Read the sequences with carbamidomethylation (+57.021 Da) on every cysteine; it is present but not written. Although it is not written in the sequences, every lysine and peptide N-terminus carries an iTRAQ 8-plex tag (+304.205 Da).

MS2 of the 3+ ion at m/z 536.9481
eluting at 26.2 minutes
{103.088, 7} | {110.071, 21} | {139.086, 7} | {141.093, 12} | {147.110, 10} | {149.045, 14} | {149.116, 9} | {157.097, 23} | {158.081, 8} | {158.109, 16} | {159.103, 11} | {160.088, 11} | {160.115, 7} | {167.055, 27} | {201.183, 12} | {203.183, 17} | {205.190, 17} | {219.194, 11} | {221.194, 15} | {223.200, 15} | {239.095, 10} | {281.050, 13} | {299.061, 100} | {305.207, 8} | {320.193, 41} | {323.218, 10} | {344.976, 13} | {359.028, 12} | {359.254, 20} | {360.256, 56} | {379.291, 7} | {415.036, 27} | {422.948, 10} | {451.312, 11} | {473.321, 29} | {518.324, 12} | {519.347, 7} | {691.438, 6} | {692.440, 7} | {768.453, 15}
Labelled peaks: none
Proposed peptide: none found

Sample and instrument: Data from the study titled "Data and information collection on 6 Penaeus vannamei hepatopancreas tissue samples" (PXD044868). The sample was taken from Penaeus vannamei. Shrimp (Penaeus vannamei) were injected with dsRNA against interferon regulatory factor (PvIRF) or control EGFP dsRNA, then infected with white spot syndrome virus 12 h later. Hepatopancreas was collected 12 h after infection, pooled into three subgroups per group, and profiled by iTRAQ quantitative proteomics. Conditions of this sample: material: hepatopancreas; treatment: white spot syndrome virus infection; time: 12 h post infection. Proteins were proteolysed with trypsin. The spectra were recorded on Q Exactive HF.